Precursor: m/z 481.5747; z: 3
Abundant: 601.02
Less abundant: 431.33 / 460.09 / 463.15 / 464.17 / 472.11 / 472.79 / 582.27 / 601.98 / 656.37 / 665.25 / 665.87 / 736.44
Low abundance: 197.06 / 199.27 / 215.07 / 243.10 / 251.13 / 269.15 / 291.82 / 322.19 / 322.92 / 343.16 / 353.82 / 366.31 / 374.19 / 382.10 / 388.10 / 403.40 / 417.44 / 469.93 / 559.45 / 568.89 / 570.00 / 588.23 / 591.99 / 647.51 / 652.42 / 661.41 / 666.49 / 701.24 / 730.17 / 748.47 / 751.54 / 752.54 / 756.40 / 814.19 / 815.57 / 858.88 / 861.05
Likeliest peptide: LEGREFEFLM[Oxidation]R (prob. 0.99)
Modified residues: oxidation on M10; Precursor mass error: -0.1 ppm; Explained intensity: 52%; From protein: Forkhead box protein K1 (FOXK1, P85037); Location: 109-119
Ion assignments: {"y9 2+": 601.02, "y10 2+": 665.25, "y4": 582.27, "b7 2+": 431.33, "b2": 243.10, "a2": 215.07, "y4 2+": 291.82, "y2": 322.19}

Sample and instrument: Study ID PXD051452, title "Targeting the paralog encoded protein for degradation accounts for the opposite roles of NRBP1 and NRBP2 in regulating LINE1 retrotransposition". Sample: Homo sapiens. Recorded for this sample: strain: MCF-7; material: cells; extract: immunoprecipitate, in-gel trypsin digest. Digestion of the proteins employed trypsin. Fragment masses are of low resolution, good to about 0.5 m/z.